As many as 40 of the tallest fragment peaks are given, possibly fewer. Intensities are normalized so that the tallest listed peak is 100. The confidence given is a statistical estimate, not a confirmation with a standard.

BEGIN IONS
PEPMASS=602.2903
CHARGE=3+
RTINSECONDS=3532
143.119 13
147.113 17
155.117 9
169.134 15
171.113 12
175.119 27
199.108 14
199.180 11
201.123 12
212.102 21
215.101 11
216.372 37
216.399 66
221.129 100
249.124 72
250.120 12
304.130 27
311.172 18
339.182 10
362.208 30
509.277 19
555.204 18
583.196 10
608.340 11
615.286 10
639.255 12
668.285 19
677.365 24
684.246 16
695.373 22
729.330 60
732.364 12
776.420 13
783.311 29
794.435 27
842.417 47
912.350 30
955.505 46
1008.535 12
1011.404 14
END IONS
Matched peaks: 175.119: y1+ +R; 583.196: y2+ +C[+305.0682]; 684.246: y3+ +T; 912.350: y5+ +DL; 1011.404: y6+ +V; 509.277: b5+; 608.340: b6+ +V; 695.373: b7+ +S; 794.435: b8+ +V; 1008.535: b10+ +VD; 677.365: b7-H2O+; 776.420: b8-H2O+; 169.134: a2+; 311.172: internal-PNV
Call: VPTPNVSVVDLTC[+305.0682]R - 90%
Mods: glutathionylation on C13
Elemental formula: C74H125N21O27S2
Monoisotopic mass: 1803.8495 Da
Explained intensity: 26%
Backbone bonds with an ion: 9 of 13
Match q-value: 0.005

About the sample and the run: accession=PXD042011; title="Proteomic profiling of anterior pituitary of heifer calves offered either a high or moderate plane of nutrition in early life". Taxon: Bos taurus. Sample conditions: material: anterior pituitary; time: 21 weeks of age. The sample was digested using trypsin. Fragment spectra were generated by HCD and measured on Q Exactive HF.